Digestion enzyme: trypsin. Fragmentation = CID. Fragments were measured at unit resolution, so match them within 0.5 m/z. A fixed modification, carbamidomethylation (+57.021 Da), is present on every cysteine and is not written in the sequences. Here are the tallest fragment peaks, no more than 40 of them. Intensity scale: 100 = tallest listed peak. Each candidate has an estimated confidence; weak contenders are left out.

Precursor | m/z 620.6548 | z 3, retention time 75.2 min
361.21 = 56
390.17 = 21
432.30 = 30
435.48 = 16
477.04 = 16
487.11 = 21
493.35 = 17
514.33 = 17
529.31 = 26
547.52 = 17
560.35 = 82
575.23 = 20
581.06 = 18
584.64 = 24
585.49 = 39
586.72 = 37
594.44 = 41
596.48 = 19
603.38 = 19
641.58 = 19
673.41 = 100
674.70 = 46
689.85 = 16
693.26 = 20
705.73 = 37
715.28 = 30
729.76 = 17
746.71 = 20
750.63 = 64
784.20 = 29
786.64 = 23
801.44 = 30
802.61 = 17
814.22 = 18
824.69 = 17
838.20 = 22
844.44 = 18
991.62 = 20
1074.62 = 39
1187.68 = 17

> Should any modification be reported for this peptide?
No reportable modification.

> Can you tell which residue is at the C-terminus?
Arginine, R.

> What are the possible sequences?
1. GAGCQTLLSWLLQAWR - near certain

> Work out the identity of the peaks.
673.41 is y5, 560.35 is y4, 750.63 is b14^2, 361.21 is y2, 594.44 is b11^2, 1074.62 is b10, 585.49 is b11-H2O^2, 432.30 is y3, 715.28 is b13^2, 801.44 is b8, 786.64 is y6, 838.20 is y13^2, 487.11 is y7^2, 575.23 is b6, 1187.68 is b11, 802.61 is b8+i

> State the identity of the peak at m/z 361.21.
The signal at m/z 361.21 corresponds to y2, namely the last 2 residues (WR), charge 1+.

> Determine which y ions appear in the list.
y2, y3, y4, y5, y6, y7 and y13.

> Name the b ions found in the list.
b6, b8, b10, b11, b13 and b14.